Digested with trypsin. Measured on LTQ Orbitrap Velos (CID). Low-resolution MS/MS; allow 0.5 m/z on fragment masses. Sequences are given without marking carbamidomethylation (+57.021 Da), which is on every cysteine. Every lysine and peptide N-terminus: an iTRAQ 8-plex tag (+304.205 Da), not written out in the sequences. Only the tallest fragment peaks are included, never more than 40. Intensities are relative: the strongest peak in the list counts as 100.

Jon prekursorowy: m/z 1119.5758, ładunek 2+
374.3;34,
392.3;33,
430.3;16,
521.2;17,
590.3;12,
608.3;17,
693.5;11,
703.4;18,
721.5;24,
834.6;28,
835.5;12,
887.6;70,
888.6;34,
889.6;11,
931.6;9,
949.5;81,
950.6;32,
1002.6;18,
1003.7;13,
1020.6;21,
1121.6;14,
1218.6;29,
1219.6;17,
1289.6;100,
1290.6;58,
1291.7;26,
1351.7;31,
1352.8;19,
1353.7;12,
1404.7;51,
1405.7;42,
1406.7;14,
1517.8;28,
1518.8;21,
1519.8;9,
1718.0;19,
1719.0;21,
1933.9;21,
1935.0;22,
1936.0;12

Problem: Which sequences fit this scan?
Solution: SESLIDASEDSQLEAAIR
Posterior probability: 99%

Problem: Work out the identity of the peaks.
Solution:
ion	m/z
y4	430.3
y8	887.6
y11	1218.6
y12	1289.6
y13	1404.7
y14	1517.8
y16	1718.0
b1	392.3
b2	521.2
b3	608.3
b4	721.5
b5	834.6
b6	949.5
b7	1020.6
b10	1351.7
b3-H2O	590.3
b6-H2O	931.6
b16-NH3	1933.9
a4	693.5
y9 or b7-H2O	1002.6
b5 13C	835.5
y8 13C	888.6
b6 13C	950.6
y11 13C	1219.6
y12 13C	1290.6
b10 13C	1352.8
y13 13C	1405.7
y14 13C	1518.8
y16 13C	1719.0
b16-NH3 13C	1935.0

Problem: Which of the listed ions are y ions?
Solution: y4, y8, y11, y12, y13, y14 and y16.